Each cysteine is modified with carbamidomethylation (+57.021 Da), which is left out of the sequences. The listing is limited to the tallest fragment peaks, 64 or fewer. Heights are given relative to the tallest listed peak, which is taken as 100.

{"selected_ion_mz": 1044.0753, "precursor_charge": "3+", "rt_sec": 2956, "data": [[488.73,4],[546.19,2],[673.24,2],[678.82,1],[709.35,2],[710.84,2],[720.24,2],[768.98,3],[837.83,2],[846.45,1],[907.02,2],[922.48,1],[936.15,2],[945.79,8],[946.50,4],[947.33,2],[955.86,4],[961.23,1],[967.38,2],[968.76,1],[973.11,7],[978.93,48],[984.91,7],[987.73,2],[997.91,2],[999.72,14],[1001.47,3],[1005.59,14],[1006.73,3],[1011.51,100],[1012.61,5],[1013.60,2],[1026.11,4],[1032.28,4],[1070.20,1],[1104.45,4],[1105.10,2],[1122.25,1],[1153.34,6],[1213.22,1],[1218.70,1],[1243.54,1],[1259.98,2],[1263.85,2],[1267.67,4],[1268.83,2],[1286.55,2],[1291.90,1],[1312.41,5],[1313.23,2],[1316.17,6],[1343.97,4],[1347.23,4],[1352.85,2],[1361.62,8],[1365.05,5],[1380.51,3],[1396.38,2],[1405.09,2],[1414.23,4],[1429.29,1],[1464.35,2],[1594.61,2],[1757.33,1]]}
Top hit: no reliable match
Precursor neutral mass: 3129.204 Da

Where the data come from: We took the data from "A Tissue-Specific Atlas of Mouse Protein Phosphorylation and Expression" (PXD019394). The sample was sourced from Mus musculus. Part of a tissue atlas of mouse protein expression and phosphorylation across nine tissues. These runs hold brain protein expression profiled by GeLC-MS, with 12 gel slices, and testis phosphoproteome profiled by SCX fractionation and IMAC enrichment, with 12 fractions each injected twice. Sample conditions: run type: fraction series; material: testis; extract: phosphopeptides, SCX-IMAC enrichment; fraction: 5. Digestion of the proteins employed trypsin. Instrument: LTQ Orbitrap; fragmentation: CID. Fragment m/z values are accurate only to about 0.5.